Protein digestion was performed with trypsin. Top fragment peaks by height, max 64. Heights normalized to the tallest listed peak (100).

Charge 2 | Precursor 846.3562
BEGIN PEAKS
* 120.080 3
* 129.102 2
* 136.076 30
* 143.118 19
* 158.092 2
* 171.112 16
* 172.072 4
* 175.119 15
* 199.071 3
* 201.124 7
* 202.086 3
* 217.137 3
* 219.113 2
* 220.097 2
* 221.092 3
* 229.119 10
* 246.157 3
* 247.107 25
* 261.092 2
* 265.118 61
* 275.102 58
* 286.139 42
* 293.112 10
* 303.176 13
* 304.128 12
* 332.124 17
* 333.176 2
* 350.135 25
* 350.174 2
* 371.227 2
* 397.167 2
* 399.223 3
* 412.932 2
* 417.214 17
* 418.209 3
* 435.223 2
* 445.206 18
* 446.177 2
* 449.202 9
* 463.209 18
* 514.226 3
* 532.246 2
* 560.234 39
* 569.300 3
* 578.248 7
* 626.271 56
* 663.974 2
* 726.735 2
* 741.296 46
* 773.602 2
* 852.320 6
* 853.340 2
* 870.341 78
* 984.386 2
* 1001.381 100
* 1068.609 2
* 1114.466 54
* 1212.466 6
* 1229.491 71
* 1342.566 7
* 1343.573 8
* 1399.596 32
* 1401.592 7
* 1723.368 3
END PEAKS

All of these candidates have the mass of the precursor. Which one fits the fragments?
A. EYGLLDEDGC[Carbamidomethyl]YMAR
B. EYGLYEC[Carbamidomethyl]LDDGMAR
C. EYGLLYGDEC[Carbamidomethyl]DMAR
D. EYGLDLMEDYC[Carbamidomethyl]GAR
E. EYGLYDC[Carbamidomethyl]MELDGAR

D fits best.

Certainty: confident
Marked peaks:
1001.381 y8
870.341 y7
1229.491 b10
265.118 a2
275.102 b2-18
626.271 y5
1114.466 y9
741.296 y6
286.139 internal-GLD
560.234 b5-18
1399.596 y12
136.076 Y immonium
350.135 b3
143.118 internal-GL-28
463.209 y4
445.206 b4-18
332.124 b3-18
171.112 internal-GL
175.119 y1
303.176 y3
293.112 b2
229.119 internal-LD
449.202 internal-YGLD
1343.573 y11 iso1
1342.566 y11
201.124 internal-LD-28
578.248 b5
1212.466 y10-17
852.320 y7-18
246.157 y2
221.092 internal-YG
399.223 internal-GLDL
446.177 y4-17
261.092 internal-ME
158.092 y1-17